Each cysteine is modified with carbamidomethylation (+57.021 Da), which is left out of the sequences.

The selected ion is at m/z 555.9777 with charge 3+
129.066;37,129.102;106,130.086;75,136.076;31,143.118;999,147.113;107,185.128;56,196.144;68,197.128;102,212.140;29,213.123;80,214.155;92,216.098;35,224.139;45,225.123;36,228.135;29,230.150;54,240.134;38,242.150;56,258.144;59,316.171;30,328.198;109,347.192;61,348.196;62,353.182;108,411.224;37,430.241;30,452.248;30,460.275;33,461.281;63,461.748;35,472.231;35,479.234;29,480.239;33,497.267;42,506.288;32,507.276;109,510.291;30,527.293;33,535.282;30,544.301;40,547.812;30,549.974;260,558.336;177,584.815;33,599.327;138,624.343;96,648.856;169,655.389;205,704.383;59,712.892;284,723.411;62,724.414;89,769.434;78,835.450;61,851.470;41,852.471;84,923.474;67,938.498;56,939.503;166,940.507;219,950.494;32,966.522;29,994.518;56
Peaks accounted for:
mz,ion
129.102,y1-H2O
130.086,y1-NH3
147.113,y1
214.155,a2
224.139,b2-H2O
225.123,b2-NH3
228.135,int QV
242.150,b2
328.198,y6²⁺
353.182,b3-NH3
452.248,b4-NH3
461.281,y4
461.748,b7-H2O²⁺
472.231,int WRE
497.267,b8-H2O²⁺
506.288,y9²⁺
549.974,p-H2O³⁺
558.336,y5
599.327,y10²⁺
648.856,y11²⁺
655.389,y6
704.383,y12-NH3²⁺
712.892,y12²⁺
769.434,y13²⁺
923.474,b7-NH3
940.507,b7
994.518,b8-NH3
Match: QLQVWREAPPGTRK (firm)
Modifications: none
Precursor mass error: +0.1 ppm
Intensity explained: 48%
Backbone bonds with an ion: 10 of 13
Protein match: RNA helicase (LOC113501367, A0A7E5WDN9)
Residues: 338-351
Species: Trichoplusia ni
Neutral mass: 1664.911 Da

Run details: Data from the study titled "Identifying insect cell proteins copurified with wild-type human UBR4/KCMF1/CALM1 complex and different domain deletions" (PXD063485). The sample originates from Trichoplusia ni. Conditions of this sample: strain: High Five cells; material: purified recombinant human UBR4/KCMF1/CALM1 complex with copurified insect proteins; extract: HisTrap affinity and size-exclusion purification. Proteins were digested with trypsin. Instrument = Orbitrap Exploris 480; fragmentation = HCD.